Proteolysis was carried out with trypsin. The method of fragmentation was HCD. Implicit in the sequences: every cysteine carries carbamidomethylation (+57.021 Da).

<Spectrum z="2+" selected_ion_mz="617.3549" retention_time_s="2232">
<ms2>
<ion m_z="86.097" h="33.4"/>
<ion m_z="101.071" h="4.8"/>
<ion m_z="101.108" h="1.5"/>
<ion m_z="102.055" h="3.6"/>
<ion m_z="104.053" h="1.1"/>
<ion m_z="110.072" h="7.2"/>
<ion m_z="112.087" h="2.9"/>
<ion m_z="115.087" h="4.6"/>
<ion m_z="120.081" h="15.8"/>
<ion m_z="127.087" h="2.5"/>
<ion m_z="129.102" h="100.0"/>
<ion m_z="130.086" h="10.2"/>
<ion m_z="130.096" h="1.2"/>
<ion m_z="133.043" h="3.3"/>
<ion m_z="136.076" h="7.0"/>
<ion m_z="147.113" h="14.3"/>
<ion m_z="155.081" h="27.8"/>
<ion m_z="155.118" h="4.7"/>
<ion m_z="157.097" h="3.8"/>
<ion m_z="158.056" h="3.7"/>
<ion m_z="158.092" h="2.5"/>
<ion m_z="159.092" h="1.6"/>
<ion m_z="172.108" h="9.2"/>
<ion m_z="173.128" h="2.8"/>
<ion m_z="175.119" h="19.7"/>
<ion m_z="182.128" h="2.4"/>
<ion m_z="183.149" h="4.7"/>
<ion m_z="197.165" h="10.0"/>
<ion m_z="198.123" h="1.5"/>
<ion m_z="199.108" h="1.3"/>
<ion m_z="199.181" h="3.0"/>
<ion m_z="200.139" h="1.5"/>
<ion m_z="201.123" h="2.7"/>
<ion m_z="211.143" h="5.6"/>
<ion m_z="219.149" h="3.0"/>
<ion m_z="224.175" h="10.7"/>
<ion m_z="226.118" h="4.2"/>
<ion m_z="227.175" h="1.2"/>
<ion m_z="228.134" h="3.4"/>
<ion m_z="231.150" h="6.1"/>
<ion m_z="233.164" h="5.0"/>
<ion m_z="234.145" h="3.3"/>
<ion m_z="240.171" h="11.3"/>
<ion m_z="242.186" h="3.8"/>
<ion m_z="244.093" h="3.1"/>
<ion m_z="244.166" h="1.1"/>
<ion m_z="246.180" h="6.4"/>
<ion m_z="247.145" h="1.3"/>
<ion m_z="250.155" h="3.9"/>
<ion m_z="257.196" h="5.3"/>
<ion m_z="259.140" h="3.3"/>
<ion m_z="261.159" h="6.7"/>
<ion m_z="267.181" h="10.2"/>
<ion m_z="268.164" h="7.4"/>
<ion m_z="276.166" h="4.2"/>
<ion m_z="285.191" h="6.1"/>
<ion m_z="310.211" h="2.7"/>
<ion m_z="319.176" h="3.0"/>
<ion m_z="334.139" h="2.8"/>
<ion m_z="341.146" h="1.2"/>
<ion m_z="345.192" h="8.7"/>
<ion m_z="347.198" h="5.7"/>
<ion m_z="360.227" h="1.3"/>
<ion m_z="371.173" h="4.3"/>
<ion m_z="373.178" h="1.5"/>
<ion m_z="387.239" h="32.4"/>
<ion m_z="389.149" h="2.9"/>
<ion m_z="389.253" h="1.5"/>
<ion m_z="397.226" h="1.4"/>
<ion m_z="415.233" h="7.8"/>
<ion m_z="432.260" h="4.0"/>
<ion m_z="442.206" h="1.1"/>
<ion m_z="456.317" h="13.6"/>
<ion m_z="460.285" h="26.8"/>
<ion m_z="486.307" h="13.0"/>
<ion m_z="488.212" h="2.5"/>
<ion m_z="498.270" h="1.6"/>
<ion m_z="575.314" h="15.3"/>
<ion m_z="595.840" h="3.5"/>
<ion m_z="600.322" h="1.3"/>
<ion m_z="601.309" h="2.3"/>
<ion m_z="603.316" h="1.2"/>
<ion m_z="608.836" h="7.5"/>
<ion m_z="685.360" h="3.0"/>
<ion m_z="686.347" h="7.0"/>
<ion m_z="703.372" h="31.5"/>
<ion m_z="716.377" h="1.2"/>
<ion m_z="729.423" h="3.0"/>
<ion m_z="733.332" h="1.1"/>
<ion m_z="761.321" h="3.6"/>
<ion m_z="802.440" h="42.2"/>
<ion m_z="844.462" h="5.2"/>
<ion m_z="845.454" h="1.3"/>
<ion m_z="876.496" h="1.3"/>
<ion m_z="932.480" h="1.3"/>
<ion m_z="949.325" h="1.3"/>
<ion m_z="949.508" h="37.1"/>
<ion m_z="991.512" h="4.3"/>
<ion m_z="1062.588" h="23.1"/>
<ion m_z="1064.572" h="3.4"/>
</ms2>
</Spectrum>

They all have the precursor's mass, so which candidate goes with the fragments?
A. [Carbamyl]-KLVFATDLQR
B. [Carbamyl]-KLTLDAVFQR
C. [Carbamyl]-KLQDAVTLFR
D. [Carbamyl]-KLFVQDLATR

[Carbamyl]-KLFVQDLATR (D). Tally of matched b and y ions: 6 for A, 5 for B, 5 for C and 11 for D.

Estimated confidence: 90%
Marked peaks:
y1+ 175.119
y2+ 276.166
y4+ 460.285
y5+ 575.314
y6+ 703.372
y7+ 802.440
y8+ 949.508
y9+ 1062.588
b1+ 172.108
b2+ 285.191
b3+ 432.260
y1-NH3+ 158.092
y2-NH3+ 259.140
y6-H2O+ 685.360
y6-NH3+ 686.347
y8-NH3+ 932.480
b2-H2O+ 267.181
b2-NH3+ 268.164
b3-NH3+ 415.233
a2+ 257.196
p-NH3++ 608.836
internal-VQ-CO 200.139
internal-FV-CO 219.149
internal-VQ 228.134
internal-LF-CO 233.164
internal-QD 244.093
internal-FV 247.145
internal-LF 261.159
internal-LFV 360.227
L/I immonium 86.097
Q immonium 101.071
K immonium 101.108
R-NH3 immonium 112.087
F immonium 120.081